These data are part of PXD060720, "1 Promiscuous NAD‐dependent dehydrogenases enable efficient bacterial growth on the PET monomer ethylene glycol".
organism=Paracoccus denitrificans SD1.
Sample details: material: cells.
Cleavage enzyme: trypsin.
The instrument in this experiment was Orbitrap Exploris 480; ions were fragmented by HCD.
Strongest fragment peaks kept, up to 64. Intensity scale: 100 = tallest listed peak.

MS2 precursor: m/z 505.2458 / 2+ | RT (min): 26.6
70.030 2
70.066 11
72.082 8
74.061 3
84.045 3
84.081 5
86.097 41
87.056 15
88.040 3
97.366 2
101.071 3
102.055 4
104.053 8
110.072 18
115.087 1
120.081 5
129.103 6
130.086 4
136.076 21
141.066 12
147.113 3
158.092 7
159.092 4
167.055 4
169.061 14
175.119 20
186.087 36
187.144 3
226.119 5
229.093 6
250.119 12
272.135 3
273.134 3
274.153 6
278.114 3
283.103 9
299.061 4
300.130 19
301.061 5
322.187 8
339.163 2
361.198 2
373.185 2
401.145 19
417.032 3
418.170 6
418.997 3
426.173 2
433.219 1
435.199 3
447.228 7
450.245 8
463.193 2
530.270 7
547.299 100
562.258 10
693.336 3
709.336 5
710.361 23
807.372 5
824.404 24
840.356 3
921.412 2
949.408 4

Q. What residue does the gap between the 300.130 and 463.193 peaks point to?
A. The interval measures 163.063 and matches tyrosine (Y), residue mass 163.063.

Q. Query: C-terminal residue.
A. Arginine (R).

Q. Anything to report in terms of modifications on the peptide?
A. Nope.

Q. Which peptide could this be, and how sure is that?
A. ANNYPQFR, probability 99%

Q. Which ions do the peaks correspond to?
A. 70.066 = imm(P) | 84.045 = imm(Q-NH3) | 87.056 = imm(N) | 101.071 = imm(Q) | 120.081 = imm(F) | 136.076 = imm(Y) | 158.092 = a2+ | 169.061 = b2-NH3+ | 175.119 = y1+ | 186.087 = b2+ | 226.119 = internal PQ | 229.093 = internal NN | 250.119 = internal NY-CO | 272.135 = a3+ | 274.153 = y4++ | 278.114 = internal NY | 283.103 = b3-NH3+ | 300.130 = b3+ | 322.187 = y2+ | 373.185 = internal PQF | 433.219 = y3-NH3+ | 435.199 = a4+ | 450.245 = y3+ | 463.193 = b4+ | 530.270 = y4-NH3+ | 547.299 = y4+ | 693.336 = y5-NH3+ | 710.361 = y5+ | 807.372 = y6-NH3+ | 824.404 = y6+ | 921.412 = y7-NH3+

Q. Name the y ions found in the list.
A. y1, y2, y3, y4, y5 and y6.

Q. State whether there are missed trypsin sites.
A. No missed sites.